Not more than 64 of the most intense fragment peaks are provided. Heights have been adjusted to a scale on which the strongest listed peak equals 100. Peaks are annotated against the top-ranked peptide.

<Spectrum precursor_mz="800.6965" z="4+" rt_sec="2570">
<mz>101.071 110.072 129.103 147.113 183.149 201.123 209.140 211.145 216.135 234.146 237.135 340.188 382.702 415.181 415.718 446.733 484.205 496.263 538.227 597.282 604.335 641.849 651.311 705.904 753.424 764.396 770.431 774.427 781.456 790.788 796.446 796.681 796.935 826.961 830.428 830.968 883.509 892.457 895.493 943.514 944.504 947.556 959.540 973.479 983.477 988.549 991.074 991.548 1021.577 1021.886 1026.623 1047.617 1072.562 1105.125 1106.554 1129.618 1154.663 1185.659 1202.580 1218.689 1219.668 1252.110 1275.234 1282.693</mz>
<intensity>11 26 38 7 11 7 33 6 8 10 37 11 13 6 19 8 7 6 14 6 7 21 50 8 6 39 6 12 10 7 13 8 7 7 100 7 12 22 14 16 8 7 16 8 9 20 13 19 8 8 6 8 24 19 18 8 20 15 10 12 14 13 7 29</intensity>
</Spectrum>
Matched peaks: 147.11 (y(1) +K); 234.15 (y(2) +S); 604.34 (y(5) +EQL); 830.43 (y(7) +PE); 415.72 (y(7)^2); 943.51 (y(8) +I); 1072.56 (y(9) +E); 1185.66 (y(10) +I); 1282.69 (y(11) +P); 641.85 (y(11)^2); 705.90 (y(12)^2 +K); 770.43 (y(13)^2 +E); 826.96 (y(14)^2 +L); 883.51 (y(15)^2 +L); 947.56 (y(16)^2 +K); 991.07 (y(17)^2 +S); 1047.62 (y(18)^2 +L); 1105.13 (y(19)^2 +D); 1154.66 (y(20)^2 +V); 1218.69 (y(21)^2 +Q); 1275.23 (y(22)^2 +I); 988.55 (y(26)^3); 1021.58 (y(27)^3 +V); 237.14 (b(2) +HV); 538.23 (b(5) +GED); 651.31 (b(6) +I); 764.40 (b(7) +I); 382.70 (b(7)^2); 892.46 (b(8) +Q); 446.73 (b(8)^2); 496.26 (b(9)^2 +V); 1106.55 (b(10) +D); 774.43 (b(14)^2); 830.97 (b(15)^2 +L); 895.49 (b(16)^2 +E); 959.54 (b(17)^2 +K); 790.79 (b(21)^3); 129.10 (y(1)-18); 216.14 (y(2)-18); 209.14 (a(2)); 796.45 (p-17^4); 183.15 (int PI-28); 201.12 (int LS); 211.15 (int PI); 340.19 (int PIE); 415.18 (int GEDI); 484.21 (int PEEQ); 101.07 (immonium Q); 110.07 (immonium H)
Best hit: HVGEDIIQVDLSKLLEKPIEIPEEQLSK [50%] / HVGEDLIQVDLSKLLEKPIEIPEEQLSK [50%]
The I/L forms fit the peaks equally well.
Neutral mass: 3198.757 Da

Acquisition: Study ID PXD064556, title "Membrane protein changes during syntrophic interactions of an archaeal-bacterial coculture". The study covers Nitratidesulfovibrio vulgaris str. Hildenborough and Methanococcus maripaludis S2. The sample: treatment: monoculture; material: whole cells; medium: CCMA medium, anaerobic, 37 °C; time: stationary phase. The proteins underwent trypsin digestion. Spectra were recorded on Orbitrap Exploris 480 using HCD fragmentation.